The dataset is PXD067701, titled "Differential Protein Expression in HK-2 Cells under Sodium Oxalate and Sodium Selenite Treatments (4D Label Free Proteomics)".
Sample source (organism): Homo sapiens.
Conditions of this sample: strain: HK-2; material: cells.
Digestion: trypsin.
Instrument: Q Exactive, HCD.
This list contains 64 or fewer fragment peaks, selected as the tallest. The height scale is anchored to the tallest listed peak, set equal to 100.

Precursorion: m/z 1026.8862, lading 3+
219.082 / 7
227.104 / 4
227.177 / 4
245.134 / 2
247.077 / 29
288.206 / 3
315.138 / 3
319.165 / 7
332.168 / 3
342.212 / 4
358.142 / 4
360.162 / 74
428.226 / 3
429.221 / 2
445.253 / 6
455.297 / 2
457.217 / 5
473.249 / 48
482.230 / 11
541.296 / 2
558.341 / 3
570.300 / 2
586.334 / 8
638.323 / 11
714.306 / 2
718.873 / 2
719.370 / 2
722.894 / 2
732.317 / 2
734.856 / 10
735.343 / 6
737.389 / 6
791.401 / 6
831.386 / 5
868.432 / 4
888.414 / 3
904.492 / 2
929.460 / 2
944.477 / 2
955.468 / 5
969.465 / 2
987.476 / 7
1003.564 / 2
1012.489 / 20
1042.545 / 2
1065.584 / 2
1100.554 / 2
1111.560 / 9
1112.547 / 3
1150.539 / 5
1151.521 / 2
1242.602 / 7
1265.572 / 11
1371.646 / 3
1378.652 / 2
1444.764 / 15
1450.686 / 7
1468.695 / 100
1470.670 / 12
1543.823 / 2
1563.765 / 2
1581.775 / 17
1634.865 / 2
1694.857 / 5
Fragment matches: 1444.764 (y13), 791.401 (y7), 735.343 (b6-NH3), 288.206 (y2), 1065.584 (b9), 1543.823 (y14), 722.894 (y13^2+), 1634.865 (b15), 719.370 (b13^2+ isotope), 904.492 (y8), 718.873 (b13^2+), 1003.564 (y9)
Sequence: EQHLLMTLVGEQGVVPTQDVLSMLGDIR, 90%
Mods: none
Monoisotopic mass: 3077.5889 Da
Mass error: +15.5 ppm
Bond coverage: 8 of 27
Stretches of unproven order: E1-V9, G10-G13, P16-D19, S22-D26, I27-R28